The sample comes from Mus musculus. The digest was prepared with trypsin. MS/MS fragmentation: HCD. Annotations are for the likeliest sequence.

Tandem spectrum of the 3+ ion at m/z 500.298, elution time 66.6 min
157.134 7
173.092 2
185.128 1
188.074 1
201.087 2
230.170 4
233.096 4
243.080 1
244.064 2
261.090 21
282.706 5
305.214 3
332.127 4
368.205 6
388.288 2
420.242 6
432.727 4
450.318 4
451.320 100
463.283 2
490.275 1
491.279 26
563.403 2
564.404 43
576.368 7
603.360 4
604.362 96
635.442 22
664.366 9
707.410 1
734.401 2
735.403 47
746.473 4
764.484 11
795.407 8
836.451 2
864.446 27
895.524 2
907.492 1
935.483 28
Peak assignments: [(451.320, "y1"), (564.404, "y2"), (282.706, "y2²⁺"), (635.442, "y3"), (764.484, "y4"), (895.524, "y5"), (420.242, "b1"), (491.279, "b2"), (604.362, "b3"), (735.403, "b4"), (864.446, "b5"), (935.483, "b6"), (746.473, "y4-H2O"), (463.283, "a2"), (576.368, "a3"), (707.410, "a4"), (836.451, "a5"), (907.492, "a6"), (157.134, "internal AI-CO"), (173.092, "internal EA-CO"), (185.128, "internal AI"), (201.087, "internal EA"), (233.096, "internal ME-CO"), (243.080, "internal ME-H2O"), (261.090, "internal ME"), (332.127, "internal MEA"), (305.214, "tag ion")]
Best hit: [TMTpro]-DAIMEAIK[TMTpro]
P(correct): 0.99
Runners-up: -
Mods: a TMTpro tag on the N-terminus and a TMTpro tag on K8 | Elemental formula: C54[13C]14H117N11[15N]4O19S | Bonds covered: 7 of 7 | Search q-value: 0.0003 | Measured neutral mass: 1497.872 Da | Peptide ends: one end was not made by the enzyme | Order taken from the database: none